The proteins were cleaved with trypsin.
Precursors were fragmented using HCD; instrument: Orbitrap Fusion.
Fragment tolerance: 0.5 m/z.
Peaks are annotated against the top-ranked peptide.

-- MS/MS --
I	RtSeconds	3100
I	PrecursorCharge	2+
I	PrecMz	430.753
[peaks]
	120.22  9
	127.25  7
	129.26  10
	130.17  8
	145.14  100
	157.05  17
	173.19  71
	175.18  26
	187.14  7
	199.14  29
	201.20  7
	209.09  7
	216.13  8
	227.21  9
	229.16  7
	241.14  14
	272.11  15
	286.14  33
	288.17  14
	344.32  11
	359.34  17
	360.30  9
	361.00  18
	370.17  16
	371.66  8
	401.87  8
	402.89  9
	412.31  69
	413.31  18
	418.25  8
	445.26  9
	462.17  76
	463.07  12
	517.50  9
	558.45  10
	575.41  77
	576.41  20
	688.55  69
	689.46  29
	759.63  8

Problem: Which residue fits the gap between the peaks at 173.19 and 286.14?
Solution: The spacing of 112.95 matches leucine or isoleucine (L/I), whose residue mass is 113.08.

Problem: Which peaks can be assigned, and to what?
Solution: y1 +R (175.18), y3 +TW (462.17), y4 +I (575.41), y4++ (288.17), y5 +L (688.55), y6 +A (759.63), b2 +TA (173.19), b3 +L (286.14), y1-H2O (157.05), y2-NH3 (344.32), y3-NH3 (445.26), y4-NH3 (558.45), a2 (145.14), y3 iso1 (463.07), y4 iso1 (576.41), y5 iso1 (689.46)

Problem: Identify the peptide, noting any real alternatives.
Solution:
  TALITWR 0.99

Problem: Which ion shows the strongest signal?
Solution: mz=145.14; ion=a2; description=the first 2 residues (TA), charge 1+, minus CO

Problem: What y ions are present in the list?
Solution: y1, y3, y4, y5 and y6.